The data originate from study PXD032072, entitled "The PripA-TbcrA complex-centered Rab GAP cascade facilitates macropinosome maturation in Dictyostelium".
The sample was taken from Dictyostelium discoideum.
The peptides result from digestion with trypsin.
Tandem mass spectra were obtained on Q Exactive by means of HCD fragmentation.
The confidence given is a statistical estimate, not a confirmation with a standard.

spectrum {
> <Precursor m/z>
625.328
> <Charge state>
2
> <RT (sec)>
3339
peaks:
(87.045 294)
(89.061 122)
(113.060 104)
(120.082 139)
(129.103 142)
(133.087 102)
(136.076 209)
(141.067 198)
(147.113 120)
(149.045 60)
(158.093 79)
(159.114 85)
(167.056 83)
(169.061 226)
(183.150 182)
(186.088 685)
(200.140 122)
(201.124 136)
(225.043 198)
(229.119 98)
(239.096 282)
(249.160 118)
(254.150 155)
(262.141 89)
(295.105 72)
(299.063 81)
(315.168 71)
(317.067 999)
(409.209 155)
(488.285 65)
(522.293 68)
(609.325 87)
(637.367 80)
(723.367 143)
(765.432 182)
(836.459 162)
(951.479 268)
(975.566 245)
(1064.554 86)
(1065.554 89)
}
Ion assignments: y1 (147.113), y2 (262.141), y3 (409.209), y4 (522.293), y5 (609.325), y6 (723.367), y7 (836.459), y8 (951.479), y9 (1064.554), b2 (186.088), y1-H2O (129.103), b2-NH3 (169.061), a2 (158.093), internal INS (315.168), Imm-F (120.082), y9 isotope (1065.554)
Best match: ANIDINSLFDK, 0.99
PTMs: none; Protein's organism: Dictyostelium discoideum; Measured neutral mass: 1248.641 Da; Stretches of unproven order: A1-N2